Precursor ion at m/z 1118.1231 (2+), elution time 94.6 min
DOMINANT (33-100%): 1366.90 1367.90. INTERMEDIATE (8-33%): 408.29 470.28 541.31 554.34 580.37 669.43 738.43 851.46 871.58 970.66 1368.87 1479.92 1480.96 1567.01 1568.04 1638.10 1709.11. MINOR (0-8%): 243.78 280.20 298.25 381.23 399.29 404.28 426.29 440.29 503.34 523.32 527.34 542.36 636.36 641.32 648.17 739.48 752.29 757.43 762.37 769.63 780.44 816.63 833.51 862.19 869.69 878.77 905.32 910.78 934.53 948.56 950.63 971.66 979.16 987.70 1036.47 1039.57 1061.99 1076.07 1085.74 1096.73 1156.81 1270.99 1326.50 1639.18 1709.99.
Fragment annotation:
ion	m/z
y14	1366.90
y14 13C	1367.90
y16 13C	1568.04
y10	970.66
y15 13C	1480.96
y16	1567.01
y15	1479.92
y9	871.58
b9-H2O	738.43
y17	1638.10
b10-H2O	851.46
b8	669.43
b7-H2O	580.37
y18	1709.11
b5-H2O	408.29
y17 13C	1639.18
y11	1085.74
b10	869.69
y18 13C	1709.99
y4	404.28
b11-H2O	948.56
y5	503.34
y12	1156.81
b5	426.29
y10 13C	971.66
b6	527.34
Ranking: {"GAPSLTAASLPLADVSPALVAASR": "99%"}
Mods: none; Monoisotopic mass: 2234.2270 Da; Precursor mass error: +2.1 ppm; Protein match: Nucleoporin autopeptidase (TGME49_259640, A0A125YI50); Protein's organism: Toxoplasma gondii; Measured neutral mass: 2234.232 Da

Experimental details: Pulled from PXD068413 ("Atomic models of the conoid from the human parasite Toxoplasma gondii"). Species of origin: Toxoplasma gondii. Protease used: trypsin. Run on Orbitrap Eclipse. The fragment scans are low resolution (about ±0.5 m/z).